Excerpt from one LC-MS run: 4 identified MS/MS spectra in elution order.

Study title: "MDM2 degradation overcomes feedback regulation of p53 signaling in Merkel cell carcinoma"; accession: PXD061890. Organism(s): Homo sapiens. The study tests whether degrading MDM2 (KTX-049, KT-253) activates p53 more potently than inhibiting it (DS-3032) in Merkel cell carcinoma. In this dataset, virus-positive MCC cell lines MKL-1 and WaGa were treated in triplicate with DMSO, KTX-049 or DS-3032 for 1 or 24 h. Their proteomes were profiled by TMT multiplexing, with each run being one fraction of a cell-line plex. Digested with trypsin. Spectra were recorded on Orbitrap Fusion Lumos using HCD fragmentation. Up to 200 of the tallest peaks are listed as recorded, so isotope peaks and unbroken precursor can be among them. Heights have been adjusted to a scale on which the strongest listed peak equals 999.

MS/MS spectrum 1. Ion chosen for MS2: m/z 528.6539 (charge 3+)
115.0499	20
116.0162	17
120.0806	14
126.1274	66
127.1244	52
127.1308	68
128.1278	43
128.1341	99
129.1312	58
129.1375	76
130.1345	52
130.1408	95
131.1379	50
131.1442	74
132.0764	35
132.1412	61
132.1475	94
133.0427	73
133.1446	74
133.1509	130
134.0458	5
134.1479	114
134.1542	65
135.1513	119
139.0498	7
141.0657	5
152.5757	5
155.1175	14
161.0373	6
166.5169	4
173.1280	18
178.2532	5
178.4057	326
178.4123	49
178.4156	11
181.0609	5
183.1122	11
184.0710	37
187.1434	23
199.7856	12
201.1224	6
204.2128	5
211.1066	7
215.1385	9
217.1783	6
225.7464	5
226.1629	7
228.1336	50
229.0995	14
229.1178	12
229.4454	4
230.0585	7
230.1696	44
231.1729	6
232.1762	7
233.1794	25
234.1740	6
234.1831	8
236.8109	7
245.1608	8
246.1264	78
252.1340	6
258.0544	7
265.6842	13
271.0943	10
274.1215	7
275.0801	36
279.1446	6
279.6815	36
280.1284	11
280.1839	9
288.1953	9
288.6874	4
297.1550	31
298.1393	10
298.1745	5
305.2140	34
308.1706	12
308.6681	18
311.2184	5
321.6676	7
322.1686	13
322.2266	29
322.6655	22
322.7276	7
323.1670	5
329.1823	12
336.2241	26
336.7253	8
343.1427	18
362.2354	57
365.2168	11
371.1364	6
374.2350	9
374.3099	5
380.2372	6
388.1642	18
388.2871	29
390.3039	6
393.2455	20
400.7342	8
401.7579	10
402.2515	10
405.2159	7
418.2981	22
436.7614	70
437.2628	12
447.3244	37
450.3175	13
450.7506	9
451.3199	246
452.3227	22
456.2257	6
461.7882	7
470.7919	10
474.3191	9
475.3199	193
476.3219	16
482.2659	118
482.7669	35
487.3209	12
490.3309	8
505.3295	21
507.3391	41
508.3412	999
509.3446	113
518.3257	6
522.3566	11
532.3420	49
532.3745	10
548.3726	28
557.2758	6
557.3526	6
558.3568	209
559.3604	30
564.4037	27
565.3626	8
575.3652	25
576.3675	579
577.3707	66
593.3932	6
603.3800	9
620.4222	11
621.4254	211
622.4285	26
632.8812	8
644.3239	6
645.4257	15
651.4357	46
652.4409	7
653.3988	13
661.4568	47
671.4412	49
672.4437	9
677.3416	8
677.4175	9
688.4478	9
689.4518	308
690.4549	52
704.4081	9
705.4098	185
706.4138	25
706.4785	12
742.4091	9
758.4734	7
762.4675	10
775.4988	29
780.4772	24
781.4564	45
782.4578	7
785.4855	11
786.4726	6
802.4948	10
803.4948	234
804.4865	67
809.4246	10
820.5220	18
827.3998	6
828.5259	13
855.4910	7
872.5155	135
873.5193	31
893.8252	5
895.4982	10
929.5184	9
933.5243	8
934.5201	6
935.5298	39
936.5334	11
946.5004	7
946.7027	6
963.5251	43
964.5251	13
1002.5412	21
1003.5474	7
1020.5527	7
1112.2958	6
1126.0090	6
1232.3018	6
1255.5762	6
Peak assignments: y1 +K[TMTpro] 451.3199 | y1 2+ 226.1629 | y2 +G 508.3412 | y3 +L 621.4254 | y3 2+ 311.2184 | y4 +C[Carbamidomethyl] 781.4564 | y5 +N 895.4982 | b1 +[TMTpro]-G 362.2354 | b2 +L 475.3199 | b3 +T 576.3675 | b4 +L 689.4518 | b5 +N 803.4948 | b6 +C[Carbamidomethyl] 963.5251 | y2-H2O 490.3309 | b3-H2O 558.3568 | b4-H2O 671.4412 | b5-H2O 785.4855 | b5-NH3 786.4726 | b6-NH3 946.5004 | a2 447.3244 | a3 548.3726 | a4 661.4568 | a5 775.4988 | a6 935.5298 | int LT-CO 187.1434 | int LT 215.1385 | int LN 228.1336 | int C[Carbamidomethyl]L-CO 246.1264 | int C[Carbamidomethyl]L 274.1215 | int NC[Carbamidomethyl] 275.0801 | int TLN 329.1823 | int LNC[Carbamidomethyl] 388.1642 | immonium C(cam) 133.0427 | intact tag 305.2140 | reporter 126.1274 | reporter 127.1244 | reporter 127.1308 | reporter 128.1278 | reporter 128.1341 | reporter 129.1312 | reporter 129.1375 | reporter 130.1345 | reporter 130.1408 | reporter 131.1379 | reporter 131.1442 | reporter 132.1412 | reporter 132.1475 | reporter 133.1446 | reporter 133.1509 | reporter 134.1479 | reporter 134.1542 | reporter 135.1513 | immonium C(cam) iso1 134.0458 | y1 iso1 452.3227 | b2 iso1 476.3219 | y2 iso1 509.3446 | b3-H2O iso1 559.3604 | b3 iso1 577.3707 | y3 iso1 622.4285 | b4-H2O iso1 672.4437 | b4 iso1 690.4549 | y4 iso1 782.4578 | a6 iso1 936.5334 | b6 iso1 964.5251
Sequences that fit: {"[TMTpro]-GLTLNC[Carbamidomethyl]LGK[TMTpro]": 0.99}

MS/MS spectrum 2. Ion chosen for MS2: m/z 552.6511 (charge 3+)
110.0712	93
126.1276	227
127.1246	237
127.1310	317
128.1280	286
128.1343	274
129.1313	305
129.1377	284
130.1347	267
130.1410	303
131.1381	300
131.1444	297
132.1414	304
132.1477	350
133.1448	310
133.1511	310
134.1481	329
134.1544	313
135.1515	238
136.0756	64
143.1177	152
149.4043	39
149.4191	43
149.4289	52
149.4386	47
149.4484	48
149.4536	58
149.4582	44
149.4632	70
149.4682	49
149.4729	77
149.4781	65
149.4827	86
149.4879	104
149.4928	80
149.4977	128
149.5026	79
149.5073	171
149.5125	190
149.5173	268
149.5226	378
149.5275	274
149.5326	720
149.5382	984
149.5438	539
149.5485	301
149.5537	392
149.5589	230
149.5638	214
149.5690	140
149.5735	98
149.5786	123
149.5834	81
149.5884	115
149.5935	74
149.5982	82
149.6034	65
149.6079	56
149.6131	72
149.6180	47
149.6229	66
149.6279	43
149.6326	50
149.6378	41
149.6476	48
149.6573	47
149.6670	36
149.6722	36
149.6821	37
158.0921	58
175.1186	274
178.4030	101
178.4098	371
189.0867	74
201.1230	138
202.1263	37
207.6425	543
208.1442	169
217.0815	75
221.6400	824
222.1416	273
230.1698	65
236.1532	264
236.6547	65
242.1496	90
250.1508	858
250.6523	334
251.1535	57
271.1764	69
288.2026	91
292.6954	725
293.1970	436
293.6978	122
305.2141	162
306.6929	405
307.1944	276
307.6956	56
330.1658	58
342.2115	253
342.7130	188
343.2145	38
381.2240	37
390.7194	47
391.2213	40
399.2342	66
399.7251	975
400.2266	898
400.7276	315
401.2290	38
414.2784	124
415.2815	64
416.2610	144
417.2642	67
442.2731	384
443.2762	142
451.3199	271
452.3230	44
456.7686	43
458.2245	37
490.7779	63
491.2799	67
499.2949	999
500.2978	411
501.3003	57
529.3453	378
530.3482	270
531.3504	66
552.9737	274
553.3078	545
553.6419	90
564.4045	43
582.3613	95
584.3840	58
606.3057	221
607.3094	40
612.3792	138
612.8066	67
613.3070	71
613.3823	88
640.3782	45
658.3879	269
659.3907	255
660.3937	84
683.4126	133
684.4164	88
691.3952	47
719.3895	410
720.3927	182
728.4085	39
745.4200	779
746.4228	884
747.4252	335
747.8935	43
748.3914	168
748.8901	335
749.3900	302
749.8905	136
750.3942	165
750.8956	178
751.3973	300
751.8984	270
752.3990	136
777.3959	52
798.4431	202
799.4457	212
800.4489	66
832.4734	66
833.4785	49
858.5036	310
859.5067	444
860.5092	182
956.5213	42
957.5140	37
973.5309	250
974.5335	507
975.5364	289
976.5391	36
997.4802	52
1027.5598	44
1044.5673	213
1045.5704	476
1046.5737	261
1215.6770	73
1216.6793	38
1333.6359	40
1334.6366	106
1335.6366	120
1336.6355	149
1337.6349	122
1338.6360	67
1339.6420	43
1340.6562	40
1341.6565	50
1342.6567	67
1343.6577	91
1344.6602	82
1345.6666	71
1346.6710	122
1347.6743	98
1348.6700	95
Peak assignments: y1 +R 175.1186 | y2 +L 288.2026 | y3 +Q 416.2610 | y4 +L 529.3453 | y5 +E 658.3879 | y6 +S 745.4200 | y7 +L 858.5036 | y8 +D 973.5309 | y9 +A 1044.5673 | b1 +[TMTpro]-H 442.2731 | b1 2+ 221.6400 | b2 +G 499.2949 | b2 2+ 250.1508 | b3 +L 612.3792 | b3 2+ 306.6929 | b4 +A 683.4126 | b4 2+ 342.2115 | b5 +D 798.4431 | b5 2+ 399.7251 | y1-NH3 158.0921 | y2-NH3 271.1764 | y3-NH3 399.2342 | y5-H2O 640.3782 | b5-H2O 2+ 390.7194 | b7-H2O 2+ 490.7779 | a1 414.2784 | a3 584.3840 | int GLA 242.1496 | int LSE 330.1658 | int SELQ 458.2245 | immonium H 110.0712 | intact tag 305.2141 | reporter 126.1276 | reporter 127.1246 | reporter 127.1310 | reporter 128.1280 | reporter 128.1343 | reporter 129.1313 | reporter 129.1377 | reporter 130.1347 | reporter 130.1410 | reporter 131.1381 | reporter 131.1444 | reporter 132.1414 | reporter 132.1477 | reporter 133.1448 | reporter 133.1511 | reporter 134.1481 | reporter 134.1544 | reporter 135.1515 | b1 2+ iso1 222.1416 | b2 2+ iso1 250.6523 | b2 2+ iso2 251.1535 | b3 2+ iso1 307.1944 | b3 2+ iso2 307.6956 | b4 2+ iso1 342.7130 | b4 2+ iso2 343.2145 | b5-H2O 2+ iso1 391.2213 | b5 2+ iso1 400.2266 | b5 2+ iso2 400.7276 | b5 2+ iso3 401.2290 | a1 iso1 415.2815 | y3 iso1 417.2642 | b1 iso1 443.2762 | b7-H2O 2+ iso1 491.2799 | b2 iso1 500.2978 | b2 iso2 501.3003 | y4 iso1 530.3482 | y4 iso2 531.3504 | b3 iso1 613.3823 | b4 iso1 684.4164
Sequences that fit: {"[TMTpro]-HGLADLSELQLR": 0.99}
Protein: Probable E3 ubiquitin-protein ligase HERC1 (HERC1, Q15751)

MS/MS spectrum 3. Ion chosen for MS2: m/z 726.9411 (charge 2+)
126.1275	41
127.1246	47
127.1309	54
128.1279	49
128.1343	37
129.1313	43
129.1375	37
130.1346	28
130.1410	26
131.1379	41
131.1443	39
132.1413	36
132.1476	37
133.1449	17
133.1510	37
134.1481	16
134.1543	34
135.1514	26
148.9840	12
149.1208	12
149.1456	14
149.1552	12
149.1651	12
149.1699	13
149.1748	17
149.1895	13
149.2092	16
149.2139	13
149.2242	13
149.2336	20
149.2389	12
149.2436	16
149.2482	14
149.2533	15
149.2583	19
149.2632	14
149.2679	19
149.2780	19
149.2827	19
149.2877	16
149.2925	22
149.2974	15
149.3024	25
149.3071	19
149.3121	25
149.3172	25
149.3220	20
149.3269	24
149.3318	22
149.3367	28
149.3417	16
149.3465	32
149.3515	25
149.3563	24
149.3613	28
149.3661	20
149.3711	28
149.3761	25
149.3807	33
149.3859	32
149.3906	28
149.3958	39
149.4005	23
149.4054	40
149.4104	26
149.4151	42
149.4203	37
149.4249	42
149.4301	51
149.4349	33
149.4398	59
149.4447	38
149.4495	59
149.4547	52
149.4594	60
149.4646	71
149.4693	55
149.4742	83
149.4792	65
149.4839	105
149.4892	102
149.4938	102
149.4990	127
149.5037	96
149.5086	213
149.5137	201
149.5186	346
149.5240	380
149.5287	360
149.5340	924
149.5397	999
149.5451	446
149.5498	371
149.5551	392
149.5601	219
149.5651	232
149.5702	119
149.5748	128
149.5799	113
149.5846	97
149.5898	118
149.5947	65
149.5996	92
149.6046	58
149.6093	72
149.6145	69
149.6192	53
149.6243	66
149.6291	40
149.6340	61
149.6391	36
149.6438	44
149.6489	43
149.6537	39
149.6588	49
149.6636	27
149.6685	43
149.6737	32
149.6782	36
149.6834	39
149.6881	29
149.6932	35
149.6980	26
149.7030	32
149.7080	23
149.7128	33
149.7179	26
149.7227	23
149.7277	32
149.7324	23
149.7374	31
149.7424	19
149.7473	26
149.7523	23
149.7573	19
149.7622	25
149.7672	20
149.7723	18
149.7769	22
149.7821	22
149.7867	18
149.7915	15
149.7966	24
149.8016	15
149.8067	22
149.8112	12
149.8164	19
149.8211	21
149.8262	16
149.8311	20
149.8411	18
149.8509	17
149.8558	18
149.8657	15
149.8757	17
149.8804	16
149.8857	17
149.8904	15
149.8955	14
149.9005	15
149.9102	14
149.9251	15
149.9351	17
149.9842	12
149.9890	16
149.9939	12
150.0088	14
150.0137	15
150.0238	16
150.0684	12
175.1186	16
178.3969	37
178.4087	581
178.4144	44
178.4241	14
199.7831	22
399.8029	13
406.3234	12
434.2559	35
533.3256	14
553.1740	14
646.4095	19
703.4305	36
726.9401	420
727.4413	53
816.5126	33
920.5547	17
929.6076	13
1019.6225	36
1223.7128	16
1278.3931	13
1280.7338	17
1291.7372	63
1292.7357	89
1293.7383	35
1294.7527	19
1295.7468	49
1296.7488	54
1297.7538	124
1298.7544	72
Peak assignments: y1 +R 175.1186 | y8 920.5547 | y9 +V 1019.6225 | b1 +[TMTpro]-E 434.2559 | b2 +V 533.3256 | b3 +L 646.4095 | b4 +G 703.4305 | b5 +I 816.5126 | b6 +L 929.6076 | precursor 2+ 726.9401 | reporter 126.1275 | reporter 127.1246 | reporter 127.1309 | reporter 128.1279 | reporter 128.1343 | reporter 129.1313 | reporter 129.1375 | reporter 130.1346 | reporter 130.1410 | reporter 131.1379 | reporter 131.1443 | reporter 132.1413 | reporter 132.1476 | reporter 133.1449 | reporter 133.1510 | reporter 134.1481 | reporter 134.1543 | reporter 135.1514 | precursor 2+ iso1 727.4413
Sequences that fit: {"[TMTpro]-EVLGILVSYR": 0.85, "something unlisted": 0.15}
Protein: Beta-arrestin-2 (ARRB2, P32121)

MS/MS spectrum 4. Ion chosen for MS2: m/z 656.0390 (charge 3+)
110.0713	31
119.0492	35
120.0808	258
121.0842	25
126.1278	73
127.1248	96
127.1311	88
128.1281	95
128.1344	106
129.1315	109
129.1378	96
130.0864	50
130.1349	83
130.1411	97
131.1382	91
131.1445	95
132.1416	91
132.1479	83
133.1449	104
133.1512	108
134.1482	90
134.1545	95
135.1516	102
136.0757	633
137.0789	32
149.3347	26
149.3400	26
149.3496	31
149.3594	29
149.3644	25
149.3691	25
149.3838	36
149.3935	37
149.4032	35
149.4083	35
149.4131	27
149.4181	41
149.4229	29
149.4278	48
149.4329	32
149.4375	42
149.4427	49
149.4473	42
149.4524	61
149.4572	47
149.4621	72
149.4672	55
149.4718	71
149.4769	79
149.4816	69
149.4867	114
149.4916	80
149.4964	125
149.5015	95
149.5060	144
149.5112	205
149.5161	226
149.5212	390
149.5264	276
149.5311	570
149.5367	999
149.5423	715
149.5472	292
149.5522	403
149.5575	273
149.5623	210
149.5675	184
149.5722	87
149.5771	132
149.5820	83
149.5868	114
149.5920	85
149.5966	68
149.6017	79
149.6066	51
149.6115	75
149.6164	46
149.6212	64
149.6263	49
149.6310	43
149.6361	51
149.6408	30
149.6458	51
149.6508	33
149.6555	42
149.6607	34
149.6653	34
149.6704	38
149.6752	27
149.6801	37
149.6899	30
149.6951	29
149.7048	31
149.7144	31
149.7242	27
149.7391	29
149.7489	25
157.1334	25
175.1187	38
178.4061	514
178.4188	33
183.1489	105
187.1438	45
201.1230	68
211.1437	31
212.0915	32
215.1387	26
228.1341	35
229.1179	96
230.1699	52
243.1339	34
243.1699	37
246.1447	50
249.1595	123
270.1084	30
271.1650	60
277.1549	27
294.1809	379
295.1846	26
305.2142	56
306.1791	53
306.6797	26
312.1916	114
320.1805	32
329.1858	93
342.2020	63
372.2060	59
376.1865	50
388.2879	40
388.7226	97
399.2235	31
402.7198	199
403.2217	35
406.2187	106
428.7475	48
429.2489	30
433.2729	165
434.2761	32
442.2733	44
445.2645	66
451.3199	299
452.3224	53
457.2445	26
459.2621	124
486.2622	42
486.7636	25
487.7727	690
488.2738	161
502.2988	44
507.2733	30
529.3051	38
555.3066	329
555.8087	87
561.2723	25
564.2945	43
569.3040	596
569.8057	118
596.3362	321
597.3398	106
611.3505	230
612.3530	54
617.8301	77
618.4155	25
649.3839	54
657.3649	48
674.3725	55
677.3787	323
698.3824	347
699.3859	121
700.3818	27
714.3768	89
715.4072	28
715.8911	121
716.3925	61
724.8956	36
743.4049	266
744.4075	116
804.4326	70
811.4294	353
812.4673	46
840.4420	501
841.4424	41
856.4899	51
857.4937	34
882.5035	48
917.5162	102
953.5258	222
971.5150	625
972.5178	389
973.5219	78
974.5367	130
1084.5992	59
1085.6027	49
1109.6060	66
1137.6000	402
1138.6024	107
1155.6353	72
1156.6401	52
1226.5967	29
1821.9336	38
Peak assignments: y1 +K[TMTpro] 451.3199 | y2 +C[Carbamidomethyl] 611.3505 | y2 2+ 306.1791 | y3 +S 698.3824 | y5 +AL 882.5035 | b1 +[TMTpro]-Q 433.2729 | b2 +Y 596.3362 | b3 +F 743.4049 | b4 +L 856.4899 | b5 +D 971.5150 | b6 +L 1084.5992 | b7 +A 1155.6353 | y9-NH3 2+ 677.3787 | a3 715.4072 | int LDL 342.2020 | int FLD 376.1865 | immonium F 120.0808 | immonium Y 136.0757 | intact tag 305.2142 | reporter 126.1278 | reporter 127.1248 | reporter 127.1311 | reporter 128.1281 | reporter 128.1344 | reporter 129.1315 | reporter 129.1378 | reporter 130.1349 | reporter 130.1411 | reporter 131.1382 | reporter 131.1445 | reporter 132.1416 | reporter 132.1479 | reporter 133.1449 | reporter 133.1512 | reporter 134.1482 | reporter 134.1545 | reporter 135.1516 | immonium F iso1 121.0842 | immonium Y iso1 137.0789 | y2 2+ iso1 306.6797 | b1 iso1 434.2761 | y1 iso1 452.3224 | b2 iso1 597.3398 | y2 iso1 612.3530 | y3 iso1 699.3859 | b3 iso1 744.4075 | b4 iso1 857.4937 | b5 iso1 972.5178 | b5 iso2 973.5219 | b6 iso1 1085.6027 | b7 iso1 1156.6401
Sequences that fit: {"[TMTpro]-QYFLDLALSC[Carbamidomethyl]K[TMTpro]": 0.99}
Protein: Phospholipid-transporting ATPase IA (ATP8A1, Q9Y2Q0)